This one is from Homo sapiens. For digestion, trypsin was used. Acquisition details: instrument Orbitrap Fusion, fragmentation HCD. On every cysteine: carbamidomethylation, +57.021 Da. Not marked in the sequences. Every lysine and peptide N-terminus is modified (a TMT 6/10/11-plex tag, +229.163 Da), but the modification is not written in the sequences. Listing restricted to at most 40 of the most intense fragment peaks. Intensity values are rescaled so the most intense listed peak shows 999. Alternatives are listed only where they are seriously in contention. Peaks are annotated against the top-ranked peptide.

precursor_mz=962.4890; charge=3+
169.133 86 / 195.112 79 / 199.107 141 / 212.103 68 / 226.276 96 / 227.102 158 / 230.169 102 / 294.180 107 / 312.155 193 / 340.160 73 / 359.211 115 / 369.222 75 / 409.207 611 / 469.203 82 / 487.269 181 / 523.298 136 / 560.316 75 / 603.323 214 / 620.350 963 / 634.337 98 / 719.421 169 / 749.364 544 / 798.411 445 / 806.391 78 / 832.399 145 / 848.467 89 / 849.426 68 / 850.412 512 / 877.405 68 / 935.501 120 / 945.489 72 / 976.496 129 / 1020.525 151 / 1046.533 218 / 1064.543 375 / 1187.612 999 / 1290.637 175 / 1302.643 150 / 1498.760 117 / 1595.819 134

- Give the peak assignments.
  y3 +PPR = 369.222, y5 +PG = 523.298, y6 +P = 620.350, y7 +V = 719.421, y8 +E = 848.467, y11 +PNQ = 1187.612, y12 +D = 1302.643, y14 +PV = 1498.760, y15 +P = 1595.819, y15 2+ = 798.411, b1 +E = 359.211, b2 +Q = 487.269, b3 +F = 634.337, b4 +D = 749.364, b5 +T = 850.412, b7 +LT = 1064.543, b9 +PE = 1290.637, y6-NH3 = 603.323, b5-H2O = 832.399, b6-H2O = 945.489, b7-H2O = 1046.533, int(PP) = 195.112, int(TP) = 199.107, int(PN) = 212.103, int(PE) = 227.102, int(PPV) = 294.180, int(PVD) = 312.155, int(PNQ) = 340.160, int(PPVD) = 409.207, int(PNQE) = 469.203, intact tag = 230.169

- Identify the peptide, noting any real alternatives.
  EQFDTLTPEPPVDPNQEVPPGPPR (confidence 99%)

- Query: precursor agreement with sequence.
  The m/z calculates to 962.4888, so the error is +0.2 ppm.

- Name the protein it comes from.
  La-related protein 1 (LARP1, Q6PKG0), residues 718 to 741.

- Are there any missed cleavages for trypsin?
  None.